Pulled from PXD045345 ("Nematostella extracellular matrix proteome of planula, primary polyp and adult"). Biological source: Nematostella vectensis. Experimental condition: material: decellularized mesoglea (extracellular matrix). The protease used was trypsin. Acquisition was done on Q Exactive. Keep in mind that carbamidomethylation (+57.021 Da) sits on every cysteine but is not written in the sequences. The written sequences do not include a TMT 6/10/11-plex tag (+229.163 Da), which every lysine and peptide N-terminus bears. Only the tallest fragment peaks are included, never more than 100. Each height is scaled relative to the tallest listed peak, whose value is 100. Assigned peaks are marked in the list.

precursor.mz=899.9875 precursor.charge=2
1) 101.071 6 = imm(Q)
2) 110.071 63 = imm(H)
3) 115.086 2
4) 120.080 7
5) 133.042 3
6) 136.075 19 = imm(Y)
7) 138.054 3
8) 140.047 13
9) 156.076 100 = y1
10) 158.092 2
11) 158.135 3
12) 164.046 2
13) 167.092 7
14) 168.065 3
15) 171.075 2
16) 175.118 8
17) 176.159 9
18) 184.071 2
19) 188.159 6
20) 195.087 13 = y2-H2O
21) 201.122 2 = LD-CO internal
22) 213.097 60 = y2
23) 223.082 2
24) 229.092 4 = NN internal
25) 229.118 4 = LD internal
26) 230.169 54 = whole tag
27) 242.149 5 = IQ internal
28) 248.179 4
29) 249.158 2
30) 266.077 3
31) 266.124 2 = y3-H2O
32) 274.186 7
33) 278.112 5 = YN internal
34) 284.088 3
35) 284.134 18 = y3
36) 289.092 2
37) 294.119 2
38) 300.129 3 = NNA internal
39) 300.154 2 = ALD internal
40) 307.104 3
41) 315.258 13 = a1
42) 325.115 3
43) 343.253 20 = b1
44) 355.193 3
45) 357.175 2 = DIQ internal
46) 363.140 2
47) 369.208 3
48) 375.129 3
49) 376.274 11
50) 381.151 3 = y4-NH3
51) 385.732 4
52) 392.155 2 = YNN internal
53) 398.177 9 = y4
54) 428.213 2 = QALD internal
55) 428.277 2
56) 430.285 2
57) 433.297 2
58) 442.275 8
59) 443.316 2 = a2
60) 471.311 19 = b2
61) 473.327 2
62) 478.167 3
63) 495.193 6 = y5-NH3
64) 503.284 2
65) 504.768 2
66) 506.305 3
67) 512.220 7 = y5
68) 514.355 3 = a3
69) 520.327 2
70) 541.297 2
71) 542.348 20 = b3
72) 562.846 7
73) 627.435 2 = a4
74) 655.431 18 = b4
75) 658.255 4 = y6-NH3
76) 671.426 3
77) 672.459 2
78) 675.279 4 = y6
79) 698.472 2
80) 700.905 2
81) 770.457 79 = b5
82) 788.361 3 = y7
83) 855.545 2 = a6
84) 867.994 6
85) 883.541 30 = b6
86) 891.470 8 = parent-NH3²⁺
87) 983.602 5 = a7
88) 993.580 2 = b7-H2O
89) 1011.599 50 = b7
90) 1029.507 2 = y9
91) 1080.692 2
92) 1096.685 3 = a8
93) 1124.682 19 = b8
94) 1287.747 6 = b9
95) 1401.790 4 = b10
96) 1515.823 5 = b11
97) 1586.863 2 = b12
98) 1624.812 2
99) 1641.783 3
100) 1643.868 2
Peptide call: IQALDIQLYNNAGH - 99%
Formula: C77[13C]4H128N21[15N]O24; Theoretical neutral mass: 1797.9576 Da; Error: +1.6 ppm; Share of listed intensity explained: 79%; Cleavages seen: 13 of 13; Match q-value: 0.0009; Taxon: Nematostella vectensis; Termini: one end was not made by the enzyme